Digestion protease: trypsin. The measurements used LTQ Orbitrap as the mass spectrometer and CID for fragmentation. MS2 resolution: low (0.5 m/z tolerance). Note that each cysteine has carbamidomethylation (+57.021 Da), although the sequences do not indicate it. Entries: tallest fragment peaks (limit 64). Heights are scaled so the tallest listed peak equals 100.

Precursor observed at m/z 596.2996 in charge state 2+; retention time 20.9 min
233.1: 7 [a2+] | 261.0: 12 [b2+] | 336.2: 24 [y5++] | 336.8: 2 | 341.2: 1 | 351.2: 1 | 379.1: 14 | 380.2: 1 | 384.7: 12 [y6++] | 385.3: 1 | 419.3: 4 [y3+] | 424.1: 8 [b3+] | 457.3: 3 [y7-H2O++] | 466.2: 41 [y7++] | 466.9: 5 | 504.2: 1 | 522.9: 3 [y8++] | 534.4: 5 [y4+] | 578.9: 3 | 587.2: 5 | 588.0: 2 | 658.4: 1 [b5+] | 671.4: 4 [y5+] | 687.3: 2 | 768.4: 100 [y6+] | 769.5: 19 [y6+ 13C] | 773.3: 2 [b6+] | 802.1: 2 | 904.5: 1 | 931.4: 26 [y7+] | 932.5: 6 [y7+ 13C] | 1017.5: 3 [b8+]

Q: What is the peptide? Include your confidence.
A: FLYPHDMLR - very strong, 99%

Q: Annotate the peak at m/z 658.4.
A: The annotation at m/z 658.4 is b5+, which stands for the first 5 residues (FLYPH), charge 1+.

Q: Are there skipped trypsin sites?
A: No site was missed.